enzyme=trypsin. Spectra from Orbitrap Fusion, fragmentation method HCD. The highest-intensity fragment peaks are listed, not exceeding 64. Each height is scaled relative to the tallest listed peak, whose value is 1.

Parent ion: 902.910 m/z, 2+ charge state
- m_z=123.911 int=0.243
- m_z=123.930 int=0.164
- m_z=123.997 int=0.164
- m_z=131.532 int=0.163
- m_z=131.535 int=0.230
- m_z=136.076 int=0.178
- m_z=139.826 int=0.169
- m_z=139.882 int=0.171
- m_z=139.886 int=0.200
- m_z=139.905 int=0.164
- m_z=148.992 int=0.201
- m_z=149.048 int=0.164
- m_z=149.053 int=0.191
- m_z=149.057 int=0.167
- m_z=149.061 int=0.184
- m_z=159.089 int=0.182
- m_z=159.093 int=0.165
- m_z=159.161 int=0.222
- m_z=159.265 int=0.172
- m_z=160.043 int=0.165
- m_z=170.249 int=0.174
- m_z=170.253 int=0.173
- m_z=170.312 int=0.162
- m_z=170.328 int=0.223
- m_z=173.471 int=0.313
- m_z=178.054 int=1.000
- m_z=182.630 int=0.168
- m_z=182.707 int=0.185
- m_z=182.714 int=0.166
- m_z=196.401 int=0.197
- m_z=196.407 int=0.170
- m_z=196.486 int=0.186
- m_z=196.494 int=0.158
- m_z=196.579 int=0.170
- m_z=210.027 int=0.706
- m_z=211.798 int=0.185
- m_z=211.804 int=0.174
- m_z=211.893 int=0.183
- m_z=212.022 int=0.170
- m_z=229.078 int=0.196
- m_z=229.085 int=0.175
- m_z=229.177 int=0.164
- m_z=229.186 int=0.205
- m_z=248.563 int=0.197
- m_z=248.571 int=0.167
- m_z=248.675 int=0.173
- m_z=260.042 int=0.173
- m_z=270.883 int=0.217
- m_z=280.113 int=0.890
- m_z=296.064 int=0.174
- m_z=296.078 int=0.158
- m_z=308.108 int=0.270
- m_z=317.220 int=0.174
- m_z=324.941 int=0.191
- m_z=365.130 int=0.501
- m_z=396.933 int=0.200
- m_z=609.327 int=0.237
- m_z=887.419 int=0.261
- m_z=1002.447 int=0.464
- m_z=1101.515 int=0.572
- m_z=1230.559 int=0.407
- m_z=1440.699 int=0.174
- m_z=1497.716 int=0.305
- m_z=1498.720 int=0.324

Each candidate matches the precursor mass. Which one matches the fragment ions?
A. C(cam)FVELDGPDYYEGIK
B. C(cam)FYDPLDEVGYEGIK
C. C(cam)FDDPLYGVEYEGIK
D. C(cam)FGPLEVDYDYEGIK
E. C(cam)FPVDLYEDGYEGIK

D, that is, C(cam)FGPLEVDYDYEGIK. b and y ion matches: 5 for A, 4 for B, 4 for C, 10 for D and 4 for E.

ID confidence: confident
Peak annotations: 280.113: a2+, 1101.515: y9+, 365.130: b3+, 1002.447: y8+, 1230.559: y10+, 1498.720: y13+ isotope, 1497.716: y13+, 308.108: b2+, 887.419: y7+, 609.327: y5+, 136.076: imm(Y), 317.220: y3+, 1440.699: y12+